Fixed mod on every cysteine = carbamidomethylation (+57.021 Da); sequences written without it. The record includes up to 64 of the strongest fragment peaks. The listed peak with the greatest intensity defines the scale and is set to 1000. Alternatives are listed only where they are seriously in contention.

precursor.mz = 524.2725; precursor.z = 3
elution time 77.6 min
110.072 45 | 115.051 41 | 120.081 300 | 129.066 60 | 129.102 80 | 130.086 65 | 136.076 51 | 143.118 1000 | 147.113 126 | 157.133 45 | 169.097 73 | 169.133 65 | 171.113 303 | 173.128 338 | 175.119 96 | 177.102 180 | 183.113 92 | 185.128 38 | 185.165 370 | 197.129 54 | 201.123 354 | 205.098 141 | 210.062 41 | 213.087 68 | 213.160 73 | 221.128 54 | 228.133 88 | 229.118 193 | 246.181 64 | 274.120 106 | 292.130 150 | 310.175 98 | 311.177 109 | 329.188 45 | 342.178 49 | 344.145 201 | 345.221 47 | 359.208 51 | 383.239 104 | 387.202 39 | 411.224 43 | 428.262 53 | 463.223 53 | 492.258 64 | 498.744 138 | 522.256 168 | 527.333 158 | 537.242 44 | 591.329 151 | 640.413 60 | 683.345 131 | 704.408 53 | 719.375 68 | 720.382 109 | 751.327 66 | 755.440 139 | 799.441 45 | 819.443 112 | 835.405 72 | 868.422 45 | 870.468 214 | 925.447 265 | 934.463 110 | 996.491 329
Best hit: GLGFSIAGGQGNEHVK
Estimated probability: 99%
Next best: n/a
Modifications: none; Theoretical neutral mass: 1569.7900 Da; Precursor mass error: +3.6 ppm; Backbone bonds with an ion: 9 of 15; Protein's organism: Caenorhabditis elegans
What each peak is:
110.072 45 imm(H) | 115.051 41 unassigned | 120.081 300 imm(F) | 129.066 60 unassigned | 129.102 80 y1-H2O | 130.086 65 y1-NH3 | 136.076 51 unassigned | 143.118 1000 a2 | 147.113 126 y1 | 157.133 45 unassigned | 169.097 73 unassigned | 169.133 65 unassigned | 171.113 303 b2 | 173.128 338 unassigned | 175.119 96 unassigned | 177.102 180 unassigned | 183.113 92 unassigned | 185.128 38 unassigned | 185.165 370 unassigned | 197.129 54 unassigned | 201.123 354 unassigned | 205.098 141 unassigned | 210.062 41 unassigned | 213.087 68 unassigned | 213.160 73 unassigned | 221.128 54 unassigned | 228.133 88 b3 | 229.118 193 unassigned | 246.181 64 y2 | 274.120 106 internal-GFS-H2O | 292.130 150 internal-GFS | 310.175 98 unassigned | 311.177 109 unassigned | 329.188 45 unassigned | 342.178 49 y6++ | 344.145 201 unassigned | 345.221 47 unassigned | 359.208 51 unassigned | 383.239 104 y3 | 387.202 39 unassigned | 411.224 43 unassigned | 428.262 53 unassigned | 463.223 53 y9++ | 492.258 64 unassigned | 498.744 138 y10++ | 522.256 168 unassigned | 527.333 158 unassigned | 537.242 44 unassigned | 591.329 151 unassigned | 640.413 60 unassigned | 683.345 131 y6 | 704.408 53 unassigned | 719.375 68 unassigned | 720.382 109 unassigned | 751.327 66 unassigned | 755.440 139 unassigned | 799.441 45 unassigned | 819.443 112 unassigned | 835.405 72 unassigned | 868.422 45 y8 | 870.468 214 unassigned | 925.447 265 y9 | 934.463 110 unassigned | 996.491 329 y10

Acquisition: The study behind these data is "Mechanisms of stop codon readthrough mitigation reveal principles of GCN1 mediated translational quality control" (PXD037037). Organisms in this study: Caenorhabditis elegans and Homo sapiens. Proteolytic enzyme: trypsin. Spectra were recorded on Q Exactive HF using HCD fragmentation.